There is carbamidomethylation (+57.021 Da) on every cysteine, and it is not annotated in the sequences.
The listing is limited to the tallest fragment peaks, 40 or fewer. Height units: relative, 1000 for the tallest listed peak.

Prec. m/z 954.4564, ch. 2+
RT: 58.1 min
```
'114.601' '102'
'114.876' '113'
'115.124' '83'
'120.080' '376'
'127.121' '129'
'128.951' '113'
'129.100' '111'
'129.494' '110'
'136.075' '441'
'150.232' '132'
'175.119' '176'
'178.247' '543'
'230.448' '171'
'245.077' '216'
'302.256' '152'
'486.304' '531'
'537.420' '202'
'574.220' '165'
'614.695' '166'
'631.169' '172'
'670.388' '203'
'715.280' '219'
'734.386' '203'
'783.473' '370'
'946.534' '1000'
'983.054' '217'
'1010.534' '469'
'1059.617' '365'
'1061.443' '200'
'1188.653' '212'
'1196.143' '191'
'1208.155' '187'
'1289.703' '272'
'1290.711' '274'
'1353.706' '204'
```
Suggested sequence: EDYFTEIYITM[Oxidation]PTLR (confidence 0.99)
Modified residues: oxidation on M11
Calculated mass: 1906.9023 Da
Intensity explained: 60%
Source protein: Putative auto-transporter adhesin head GIN domain-containing protein (CTM53_05775, A0AAJ3VF56)
Protein's organism: Prevotella intermedia
Precursor neutral mass: 1906.898 Da
Stretches of unproven order: E1-D2, Y3-F4, T5-I7, T10-M11, P12-L14
Annotation:
  175.119 y1
  486.304 y4
  734.386 y6
  1010.534 y8
  1353.706 y11
  245.077 b2
  1061.443 b8
  670.388 y6-CH4SO
  783.473 y7-CH4SO
  946.534 y8-CH4SO
  1059.617 y9-CH4SO
  1289.703 y11-CH4SO
  120.080 immonium F
  136.075 immonium Y
  1290.711 y11-CH4SO isotope

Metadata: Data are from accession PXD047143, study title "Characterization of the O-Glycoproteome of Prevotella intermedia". Species of origin: Prevotella intermedia ATCC 25611 = DSM 20706. Conditions of this sample: strain: ATCC 25611. Cleavage enzyme: trypsin. Instrument used: Orbitrap Fusion Lumos.